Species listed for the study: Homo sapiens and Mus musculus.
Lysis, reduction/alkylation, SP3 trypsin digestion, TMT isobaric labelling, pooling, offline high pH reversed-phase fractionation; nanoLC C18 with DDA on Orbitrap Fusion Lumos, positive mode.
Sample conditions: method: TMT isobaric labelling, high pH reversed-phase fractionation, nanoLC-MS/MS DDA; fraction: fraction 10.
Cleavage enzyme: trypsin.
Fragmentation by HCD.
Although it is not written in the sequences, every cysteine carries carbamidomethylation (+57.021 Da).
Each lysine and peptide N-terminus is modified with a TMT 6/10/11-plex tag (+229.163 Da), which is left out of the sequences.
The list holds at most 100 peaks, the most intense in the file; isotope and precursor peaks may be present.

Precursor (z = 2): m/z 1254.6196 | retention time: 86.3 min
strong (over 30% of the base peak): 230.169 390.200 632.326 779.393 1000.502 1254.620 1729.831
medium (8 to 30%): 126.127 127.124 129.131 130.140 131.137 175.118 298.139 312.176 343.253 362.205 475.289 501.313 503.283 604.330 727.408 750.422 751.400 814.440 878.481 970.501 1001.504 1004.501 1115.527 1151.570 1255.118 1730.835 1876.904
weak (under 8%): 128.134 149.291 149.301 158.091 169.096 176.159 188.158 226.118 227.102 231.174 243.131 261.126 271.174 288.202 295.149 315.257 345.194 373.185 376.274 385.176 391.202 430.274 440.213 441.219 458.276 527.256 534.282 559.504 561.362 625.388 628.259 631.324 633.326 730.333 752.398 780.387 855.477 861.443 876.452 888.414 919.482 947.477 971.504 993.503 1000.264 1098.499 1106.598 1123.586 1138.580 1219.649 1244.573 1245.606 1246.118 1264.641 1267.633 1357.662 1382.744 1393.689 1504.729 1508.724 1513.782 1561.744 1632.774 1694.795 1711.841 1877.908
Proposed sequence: CLEFPAGFIEDGESPEAAALR
Certainty: firm
PTMs: only the fixed ones; Molecular formula: C108[13C]4H171N26[15N]O36S; Explained intensity: 81%; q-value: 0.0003; From protein: ADP-sugar pyrophosphatase (Nudt5, Q9JKX6); Location: 90-110; Taxon: Mus musculus; Cleavage: one end was not made by the enzyme; Order taken from the database: G12-E13, P15-E16
Explained peaks: 175.118 = y1, 288.202 = y2, 430.274 = y4, 501.313 = y5, 727.408 = y7, 814.440 = y8, 1000.502 = y10, 1115.527 = y11, 1244.573 = y12, 1357.662 = y13, 1504.729 = y14, 1561.744 = y15, 1632.774 = y16, 1729.831 = y17, 1876.904 = y18, 390.200 = b1, 503.283 = b2, 632.326 = b3, 779.393 = b4, 876.452 = b5, 947.477 = b6, 1004.501 = b7, 1151.570 = b8, 1264.641 = b9, 1393.689 = b10, 1508.724 = b11, 1694.795 = b13, 158.091 = y1-NH3, 271.174 = y2-NH3, 1098.499 = y11-NH3, 1711.841 = y17-H2O, 362.205 = a1, 475.289 = a2, 604.330 = a3, 751.400 = a4, 919.482 = a6, 1245.606 = precursor-H2O²⁺, 1254.620 = precursor²⁺, 169.096 = internal PA, 226.118 = internal PAG, 227.102 = internal PE, 243.131 = internal LE, 298.139 = internal PEA, 373.185 = internal FPAG, 440.213 = internal PEAAA, 230.169 = tag ion, 126.127 = reporter ion, 127.124 = reporter ion, 128.134 = reporter ion, 129.131 = reporter ion, 130.140 = reporter ion, 131.137 = reporter ion, 231.174 = tag ion+i, 391.202 = b1+i, 633.326 = b3+i, 752.398 = a4+i, 1001.504 = y10+i, 1246.118 = precursor-H2O²⁺+i, 1255.118 = precursor²⁺+i, 1730.835 = y17+i, 1877.908 = y18+i